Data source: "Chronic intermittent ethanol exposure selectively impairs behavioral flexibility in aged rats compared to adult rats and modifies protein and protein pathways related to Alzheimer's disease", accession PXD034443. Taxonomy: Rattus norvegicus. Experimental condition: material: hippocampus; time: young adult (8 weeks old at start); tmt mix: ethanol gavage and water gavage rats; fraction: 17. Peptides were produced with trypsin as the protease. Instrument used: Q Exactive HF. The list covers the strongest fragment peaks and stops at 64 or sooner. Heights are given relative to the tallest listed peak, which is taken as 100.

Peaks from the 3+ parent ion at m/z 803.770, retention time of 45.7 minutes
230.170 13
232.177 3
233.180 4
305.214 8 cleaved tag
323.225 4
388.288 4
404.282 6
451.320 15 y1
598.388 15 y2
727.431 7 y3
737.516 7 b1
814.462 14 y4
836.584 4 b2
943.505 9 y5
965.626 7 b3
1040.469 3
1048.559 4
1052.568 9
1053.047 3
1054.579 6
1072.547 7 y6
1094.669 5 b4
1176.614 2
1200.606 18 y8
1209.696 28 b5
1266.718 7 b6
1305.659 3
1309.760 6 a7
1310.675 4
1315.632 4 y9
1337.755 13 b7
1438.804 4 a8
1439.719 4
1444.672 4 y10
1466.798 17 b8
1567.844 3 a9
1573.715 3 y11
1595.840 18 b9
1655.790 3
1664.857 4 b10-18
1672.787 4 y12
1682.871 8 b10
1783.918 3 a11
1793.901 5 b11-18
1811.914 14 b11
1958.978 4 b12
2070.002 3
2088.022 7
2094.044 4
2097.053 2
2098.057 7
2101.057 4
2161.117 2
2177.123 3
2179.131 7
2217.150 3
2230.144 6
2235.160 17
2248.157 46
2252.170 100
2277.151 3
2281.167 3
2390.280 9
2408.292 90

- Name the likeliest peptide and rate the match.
  [TMTpro]-K[TMTpro]VEEDGAEESEFK[TMTpro] (almost certain)

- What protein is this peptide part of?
  Unc-79 homolog, NALCN channel complex subunit (Unc79, A0A8I5ZNV0), residues 1890 to 1902 (shared; other genes: 1).

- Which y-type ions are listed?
  y1, y2, y3, y4, y5, y6, y8, y9, y10, y11 and y12.

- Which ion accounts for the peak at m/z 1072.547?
  The signal at m/z 1072.547 corresponds to y6, namely the last 6 residues (EESEFK), charge 1+.

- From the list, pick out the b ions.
  b1, b2, b3, b4, b5, b6, b7, b8, b9, b10, b11 and b12.